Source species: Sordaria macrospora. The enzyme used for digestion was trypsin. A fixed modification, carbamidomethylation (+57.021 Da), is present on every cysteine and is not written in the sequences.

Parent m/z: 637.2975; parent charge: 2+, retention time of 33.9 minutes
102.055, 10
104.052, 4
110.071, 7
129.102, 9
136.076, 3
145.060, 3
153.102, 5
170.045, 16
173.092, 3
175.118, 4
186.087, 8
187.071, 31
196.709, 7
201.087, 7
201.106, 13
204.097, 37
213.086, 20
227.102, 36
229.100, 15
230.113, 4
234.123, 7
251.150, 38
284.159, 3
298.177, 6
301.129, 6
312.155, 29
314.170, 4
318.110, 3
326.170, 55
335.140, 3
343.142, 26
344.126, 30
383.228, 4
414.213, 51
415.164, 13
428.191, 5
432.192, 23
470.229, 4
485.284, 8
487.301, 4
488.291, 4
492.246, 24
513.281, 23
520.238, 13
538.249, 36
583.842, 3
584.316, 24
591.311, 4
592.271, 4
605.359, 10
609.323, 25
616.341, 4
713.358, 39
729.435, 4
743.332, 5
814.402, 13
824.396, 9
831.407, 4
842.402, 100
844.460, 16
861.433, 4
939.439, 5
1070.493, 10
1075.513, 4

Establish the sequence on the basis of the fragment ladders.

The precursor sits at m/z 637.2975 with charge 2+, so the neutral mass is 1272.580 Da.

The y series is read from the C-terminus and starts from water plus a proton (19.018):
y2 204.097: +185.079 = maybe A + N, or G + Q; order not shown
y3 335.140: +131.043 = M
y4 432.192: +97.052 = P
Interval from the last y ion to the full peptide (MH+): 841.40 = unidentified residues

With a proton (1.007) as the starting point, the b ladder from the N-terminus reads:
b2 251.150: +250.143 = maybe H + L/I; order not shown
b3 414.213: +163.063 = Y
b4 513.281: +99.068 = V
b5 584.316: +71.035 = A
b6 713.358: +129.042 = E
b7 842.402: +129.044 = E
b9 1070.493: +228.091 = maybe M + P, or N + N; order not shown
Step from the last b ion to MH+ less water: 185.08 = maybe A + N, or G + Q; order not shown

Putting the steps together: (250.143 Da)YVAEEPM(185.079 Da). This is not a full sequence.

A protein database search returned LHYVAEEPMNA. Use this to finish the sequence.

LH accounts for the 250.143 gap (calc. 250.143).
NA accounts for the 185.079 gap (calc. 185.080).
The peptide's calculated mass is 1272.581 Da.

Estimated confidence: firm, 99%
Interpreted peaks:
b7	842.402
b3	414.213
b6	713.358
b2	251.150
y2	204.097
internal EP	227.102
y2-NH3	187.071
internal PMN	343.142
b5	584.316
b4	513.281
y4	432.192
internal PM	229.100
a7	814.402
internal PM-CO	201.106
y4-NH3	415.164
imm(E)	102.055
b9	1070.493
b7-H2O	824.396
a4	485.284
y2-H2O	186.087
internal AE	201.087
imm(H)	110.071
internal HY	301.129
imm(M)	104.052
b8 2+	470.229
imm(Y)	136.076
y3-NH3	318.110
y3	335.140
internal AE-CO	173.092